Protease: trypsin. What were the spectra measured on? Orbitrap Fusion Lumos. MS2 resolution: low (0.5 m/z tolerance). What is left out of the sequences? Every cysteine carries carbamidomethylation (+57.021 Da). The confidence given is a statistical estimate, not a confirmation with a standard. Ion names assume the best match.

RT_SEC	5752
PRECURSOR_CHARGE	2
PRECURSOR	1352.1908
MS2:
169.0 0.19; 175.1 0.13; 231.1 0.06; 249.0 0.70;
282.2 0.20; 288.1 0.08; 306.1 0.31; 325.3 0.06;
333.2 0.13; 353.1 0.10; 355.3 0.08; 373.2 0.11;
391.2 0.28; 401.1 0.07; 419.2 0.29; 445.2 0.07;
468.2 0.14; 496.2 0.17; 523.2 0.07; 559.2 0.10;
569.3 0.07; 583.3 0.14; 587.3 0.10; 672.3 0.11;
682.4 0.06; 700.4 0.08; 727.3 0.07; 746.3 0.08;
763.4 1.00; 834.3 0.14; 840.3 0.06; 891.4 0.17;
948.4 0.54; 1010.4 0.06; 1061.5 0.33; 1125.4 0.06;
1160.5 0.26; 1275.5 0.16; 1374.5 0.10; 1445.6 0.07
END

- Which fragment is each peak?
  - 175.1: y1
- 231.1: b2-H2O
- 249.0: b2
- 288.1: b3-H2O
- 306.1: b3
- 333.2: y3
- 391.2: a4
- 401.1: b4-H2O
- 419.2: b4
- 496.2: y4
- 559.2: a6
- 569.3: b6-H2O
- 587.3: b6
- 672.3: a7
- 682.4: b7-H2O
- 700.4: b7
- 746.3: y7-NH3
- 763.4: y7
- 834.3: y8
- 891.4: y9
- 948.4: y10
- 1061.5: y11
- 1160.5: y12
- 1275.5: y13
- 1374.5: y14
- 1445.6: y15

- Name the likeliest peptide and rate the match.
  M[+15.9949]TGLPAIADDSGLAVDVLGGAPGIYSAR
Match confidence: secure, 99%

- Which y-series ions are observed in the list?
  y1, y3, y4, y7, y8, y9, y10, y11, y12, y13, y14 and y15.

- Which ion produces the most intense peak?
  You are looking at y7 at m/z 763.4, which corresponds to the last 7 residues (PGIYSAR), charge 1+.

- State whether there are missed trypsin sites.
  None present.